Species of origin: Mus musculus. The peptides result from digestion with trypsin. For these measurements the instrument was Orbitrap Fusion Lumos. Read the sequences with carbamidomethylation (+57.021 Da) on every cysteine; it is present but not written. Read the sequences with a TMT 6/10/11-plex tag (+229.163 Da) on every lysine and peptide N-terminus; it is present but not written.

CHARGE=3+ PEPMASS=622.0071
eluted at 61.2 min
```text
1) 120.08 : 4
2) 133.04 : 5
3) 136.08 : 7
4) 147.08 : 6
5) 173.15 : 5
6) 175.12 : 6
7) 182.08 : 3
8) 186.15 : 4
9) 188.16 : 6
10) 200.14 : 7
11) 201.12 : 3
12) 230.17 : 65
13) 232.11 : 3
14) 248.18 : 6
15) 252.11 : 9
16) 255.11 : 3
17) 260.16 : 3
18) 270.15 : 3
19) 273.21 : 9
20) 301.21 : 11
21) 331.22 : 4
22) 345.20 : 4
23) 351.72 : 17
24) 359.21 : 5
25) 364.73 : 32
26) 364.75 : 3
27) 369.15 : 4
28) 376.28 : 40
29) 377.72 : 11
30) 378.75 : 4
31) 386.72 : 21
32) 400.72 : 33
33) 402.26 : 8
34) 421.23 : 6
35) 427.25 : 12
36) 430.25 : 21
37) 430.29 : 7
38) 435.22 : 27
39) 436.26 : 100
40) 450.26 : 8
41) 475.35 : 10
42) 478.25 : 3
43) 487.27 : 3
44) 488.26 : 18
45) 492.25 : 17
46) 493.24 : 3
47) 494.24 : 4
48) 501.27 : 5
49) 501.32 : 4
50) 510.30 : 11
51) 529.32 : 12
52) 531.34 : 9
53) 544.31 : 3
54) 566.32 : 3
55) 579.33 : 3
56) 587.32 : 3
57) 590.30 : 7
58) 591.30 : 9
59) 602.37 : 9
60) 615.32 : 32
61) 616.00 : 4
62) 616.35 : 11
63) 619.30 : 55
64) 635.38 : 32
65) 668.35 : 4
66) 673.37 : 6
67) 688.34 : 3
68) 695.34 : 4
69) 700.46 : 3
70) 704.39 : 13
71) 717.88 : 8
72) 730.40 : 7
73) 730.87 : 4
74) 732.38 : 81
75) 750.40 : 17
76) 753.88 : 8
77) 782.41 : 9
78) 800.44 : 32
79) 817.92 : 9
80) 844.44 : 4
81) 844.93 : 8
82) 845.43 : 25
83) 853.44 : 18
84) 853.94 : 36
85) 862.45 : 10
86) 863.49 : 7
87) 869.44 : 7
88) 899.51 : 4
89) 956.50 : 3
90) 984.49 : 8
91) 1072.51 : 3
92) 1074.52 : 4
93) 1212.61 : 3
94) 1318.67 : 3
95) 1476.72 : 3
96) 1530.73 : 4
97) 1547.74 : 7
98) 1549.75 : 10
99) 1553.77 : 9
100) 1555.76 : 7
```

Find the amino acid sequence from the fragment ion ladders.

The precursor at m/z 622.0071, charge 3+, has a neutral mass of 1862.999 Da.

We read the y series from the C-terminus, starting from water plus a proton (19.018):
y1 376.28: +357.26 = K(+229.16)
y2 475.35: +99.07 = V
y3 635.38: +160.03 = C(+57.02)
y4 750.40: +115.02 = D
y5 863.49: +113.09 = L/I
End of the y ladder to MH+: 1000.52 = a gap that this step does not resolve

Reading from the N-terminal end, the b series starts at a proton (1.007):
b1 301.21: +300.20 = A with the terminal +229.16
b2 430.25: +129.04 = E
b3 529.32: +99.07 = V
b4 616.35: +87.03 = S
b5 673.37: +57.02 = G
b6 730.40: +57.03 = G
b7 845.43: +115.03 = D

b 845.43 plus y 863.49 differs from the neutral mass plus two protons by 156.09 = R

The peptide assignment is AEVSGGDRLDCVK, for which the calculated mass is 1862.993 Da. These steps cannot tell L from I.

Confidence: confident
Fragment annotation: intact tag 230.17; y1+ 376.28; b10++ 615.32; y3+ 635.38; b7+ 845.43; b2+ 430.25; y4+ 750.40; b3+ 529.32; y6++ 510.30; b4+ 616.35; b1+ 301.21; y2+ 475.35; a1+ 273.21; y12++ 782.41; a2+ 402.26; y11++ 717.88; b8-NH3+ 984.49; b6+ 730.40; y5+ 863.49; b5+ 673.37; b8++ 501.27; imm. C(cam) 133.04; p-H2O+++ 616.00; b11++ 695.34; y10++ 668.35; a3+ 501.32; y10-NH3+ 1318.67; b10-NH3+ 1212.61